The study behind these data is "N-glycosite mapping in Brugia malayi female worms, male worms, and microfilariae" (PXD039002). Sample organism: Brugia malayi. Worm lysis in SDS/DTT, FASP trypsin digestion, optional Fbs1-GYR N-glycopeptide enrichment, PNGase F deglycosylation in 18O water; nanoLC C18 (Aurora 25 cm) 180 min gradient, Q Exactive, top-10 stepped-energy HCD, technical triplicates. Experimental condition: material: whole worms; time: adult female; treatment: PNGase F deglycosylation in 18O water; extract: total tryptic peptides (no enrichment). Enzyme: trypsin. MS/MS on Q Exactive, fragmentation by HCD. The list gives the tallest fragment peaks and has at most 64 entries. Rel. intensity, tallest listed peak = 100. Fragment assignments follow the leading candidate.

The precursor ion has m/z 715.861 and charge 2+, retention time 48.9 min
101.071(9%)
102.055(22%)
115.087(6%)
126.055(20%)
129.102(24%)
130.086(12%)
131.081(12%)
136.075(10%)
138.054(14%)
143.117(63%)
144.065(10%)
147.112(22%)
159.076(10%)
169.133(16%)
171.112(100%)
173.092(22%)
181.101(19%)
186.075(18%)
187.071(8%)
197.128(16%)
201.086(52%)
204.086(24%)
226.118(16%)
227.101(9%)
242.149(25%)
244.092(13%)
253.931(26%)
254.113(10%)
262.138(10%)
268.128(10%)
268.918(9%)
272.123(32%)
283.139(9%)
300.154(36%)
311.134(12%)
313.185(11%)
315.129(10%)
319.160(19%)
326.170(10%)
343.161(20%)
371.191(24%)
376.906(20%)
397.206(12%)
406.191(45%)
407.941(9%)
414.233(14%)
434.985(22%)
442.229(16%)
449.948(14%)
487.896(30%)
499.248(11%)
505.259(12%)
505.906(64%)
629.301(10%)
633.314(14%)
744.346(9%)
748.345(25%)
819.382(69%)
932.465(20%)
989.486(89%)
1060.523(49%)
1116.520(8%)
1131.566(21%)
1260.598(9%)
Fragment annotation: 147.112 is y1 +K | 262.138 is y2 +D | 319.160 is y3 +G | 406.191 is y4 +S | 505.259 is y5 +V | 633.314 is y6 +Q | 748.345 is y7 +D | 819.382 is y8 +A | 932.465 is y9 +L | 989.486 is y10 +G | 1060.523 is y11 +A | 1131.566 is y12 +A | 1260.598 is y13 +E | 171.112 is b2 +VA | 300.154 is b3 +E | 371.191 is b4 +A | 442.229 is b5 +A | 499.248 is b6 +G | 129.102 is y1-H2O | 130.086 is y1-NH3 | 143.117 is a2 | 414.233 is a5 | 159.076 is int(AD-CO) | 173.092 is int(AE-CO) | 187.071 is int(AD) | 201.086 is int(AE) | 242.149 is int(AGL) | 244.092 is int(DQ) | 254.113 is int(AEA-H2O) | 272.123 is int(AEA) | 313.185 is int(AAGL) | 315.129 is int(ADQ) | 343.161 is int(DQV) | 101.071 is Imm-Q | 102.055 is Imm-E
Possible sequences:
* VAEAAGLADQVSGDK	very strong
Theoretical neutral mass: 1429.7049 Da
Protein match: BMA-ICD-2, isoform b (bma-icd-2, A0A0J9XPL1)
Protein positions: 57-71
Neutral mass: 1429.707 Da
Residues the ladder does not order: V1-A2